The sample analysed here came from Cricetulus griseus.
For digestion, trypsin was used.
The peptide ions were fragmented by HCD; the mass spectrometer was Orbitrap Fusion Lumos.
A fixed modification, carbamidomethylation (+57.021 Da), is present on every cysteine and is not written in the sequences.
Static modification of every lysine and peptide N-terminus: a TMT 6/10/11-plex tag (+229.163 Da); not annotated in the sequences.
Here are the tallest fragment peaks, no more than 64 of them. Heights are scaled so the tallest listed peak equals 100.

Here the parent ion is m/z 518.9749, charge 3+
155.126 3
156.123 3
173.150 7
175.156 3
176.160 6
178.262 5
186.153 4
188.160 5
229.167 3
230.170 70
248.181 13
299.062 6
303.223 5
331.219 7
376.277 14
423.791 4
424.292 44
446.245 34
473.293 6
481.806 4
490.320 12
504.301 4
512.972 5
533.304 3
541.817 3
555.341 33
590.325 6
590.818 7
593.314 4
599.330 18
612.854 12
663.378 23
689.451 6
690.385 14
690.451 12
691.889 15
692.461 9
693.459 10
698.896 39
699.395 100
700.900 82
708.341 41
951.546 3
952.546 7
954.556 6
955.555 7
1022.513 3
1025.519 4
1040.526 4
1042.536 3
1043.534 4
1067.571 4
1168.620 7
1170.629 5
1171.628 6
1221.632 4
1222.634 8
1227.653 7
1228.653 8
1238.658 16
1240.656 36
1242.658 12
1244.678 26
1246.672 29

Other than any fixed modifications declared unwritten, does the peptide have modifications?
None.

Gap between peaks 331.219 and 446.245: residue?
The difference is 115.026, which corresponds to aspartate (D), residue mass 115.027.

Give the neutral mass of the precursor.
1553.903 Da, obtained as 3 × (m/z − 1.00728).

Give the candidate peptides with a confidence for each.
TDFDKNK
Estimated confidence: very high, 99%
Competing matches: none

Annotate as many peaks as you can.
376.277	y1 +K
490.320	y2 +N
424.292	y3 2+ +K
481.806	y4 2+ +D
555.341	y5 2+ +F
612.854	y6 2+ +D
331.219	b1 +T
446.245	b2 +D
593.314	b3 +F
708.341	b4 +D
533.304	b5 2+ +K
590.325	b6 2+ +N
473.293	y2-NH3
303.223	a1
512.972	parent-H2O 3+
230.170	cleaved tag

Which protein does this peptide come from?
Isocitrate dehydrogenase [NADP] (Idh2, G3IHC0), residues 276 to 282.

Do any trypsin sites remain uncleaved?
It contains 1, located after K5.